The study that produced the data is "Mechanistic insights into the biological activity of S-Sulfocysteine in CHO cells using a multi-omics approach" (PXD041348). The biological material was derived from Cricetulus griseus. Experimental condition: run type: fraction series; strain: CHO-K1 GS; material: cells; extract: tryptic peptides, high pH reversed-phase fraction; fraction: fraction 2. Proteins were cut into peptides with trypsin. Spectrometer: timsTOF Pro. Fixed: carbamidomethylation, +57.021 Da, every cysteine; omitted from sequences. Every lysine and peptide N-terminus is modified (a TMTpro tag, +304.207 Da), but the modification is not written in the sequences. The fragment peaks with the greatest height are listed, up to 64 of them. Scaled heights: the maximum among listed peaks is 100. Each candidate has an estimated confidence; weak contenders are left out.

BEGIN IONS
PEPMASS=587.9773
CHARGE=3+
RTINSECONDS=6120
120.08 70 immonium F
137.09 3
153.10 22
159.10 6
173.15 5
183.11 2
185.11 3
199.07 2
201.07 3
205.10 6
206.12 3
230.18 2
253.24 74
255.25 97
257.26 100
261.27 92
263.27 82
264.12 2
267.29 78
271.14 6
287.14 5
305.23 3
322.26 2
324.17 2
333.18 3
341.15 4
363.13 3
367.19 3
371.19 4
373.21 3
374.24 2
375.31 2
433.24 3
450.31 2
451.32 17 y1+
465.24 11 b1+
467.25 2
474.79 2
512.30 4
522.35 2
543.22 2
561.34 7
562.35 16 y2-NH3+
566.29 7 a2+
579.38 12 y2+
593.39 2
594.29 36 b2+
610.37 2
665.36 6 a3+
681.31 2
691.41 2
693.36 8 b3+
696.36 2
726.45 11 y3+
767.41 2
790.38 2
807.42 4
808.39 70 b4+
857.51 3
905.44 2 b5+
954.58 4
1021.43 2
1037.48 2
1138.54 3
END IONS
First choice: CEVDPMFQK
Confidence: near certain
Molecular formula: C65[13C]14H126N14[15N]4O22S2; Precursor mass error: +0.8 ppm; Matched intensity: 28%; Bonds covered: 8 of 8; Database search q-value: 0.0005; Protein's organism: Cricetulus griseus